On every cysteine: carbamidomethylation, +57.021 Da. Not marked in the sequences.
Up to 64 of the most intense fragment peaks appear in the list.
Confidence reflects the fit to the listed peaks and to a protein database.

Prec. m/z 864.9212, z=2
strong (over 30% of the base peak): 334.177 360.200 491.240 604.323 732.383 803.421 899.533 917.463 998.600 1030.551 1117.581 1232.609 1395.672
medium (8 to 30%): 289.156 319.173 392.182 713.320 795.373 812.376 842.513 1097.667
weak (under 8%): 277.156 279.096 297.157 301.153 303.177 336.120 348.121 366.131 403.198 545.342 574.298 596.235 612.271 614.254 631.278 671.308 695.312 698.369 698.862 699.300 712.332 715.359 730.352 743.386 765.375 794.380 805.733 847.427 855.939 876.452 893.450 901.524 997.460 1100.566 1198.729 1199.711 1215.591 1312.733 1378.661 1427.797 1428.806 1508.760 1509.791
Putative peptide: GYLYDSLNAQLMGQR, almost certain, 99%
Chemical formula: C75H117N21O24S
Monoisotopic mass: 1727.8301 Da
Precursor error: -1.3 ppm
Share of listed intensity explained: 68%
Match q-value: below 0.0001
From protein: TldD protein (tldD, Q1D9D5)
Precursor neutral mass: 1727.828 Da
Order not fixed by the main ion series: G1-Y2, Q14-R15
Matched peaks: 1232.609 = y11 | 917.463 = y8 | 1395.672 = y12 | 1117.581 = y10 | 334.177 = b3 | 360.200 = y3 | 803.421 = y7 | 491.240 = y4 | 732.383 = y6 | 1030.551 = y9 | 604.323 = y5 | 392.182 = int. LYD | 366.131 = int. YDS | 277.156 = int. YL | 279.096 = int. YD | 1508.760 = y13 | 1215.591 = y11-NH3 | 612.271 = b5 | 715.359 = y6-NH3 | 303.177 = y2 | 794.380 = b7-H2O | 699.300 = b6 | 348.121 = int. YDS-H2O | 671.308 = a6 | 997.460 = b9

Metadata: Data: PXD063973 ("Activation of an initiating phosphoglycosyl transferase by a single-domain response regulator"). The sample is from Myxococcus xanthus DK 1622. Sample conditions: strain: DK1622 background; material: cells. Proteolysis: trypsin. Data were collected with HCD fragmentation on Orbitrap Exploris 480.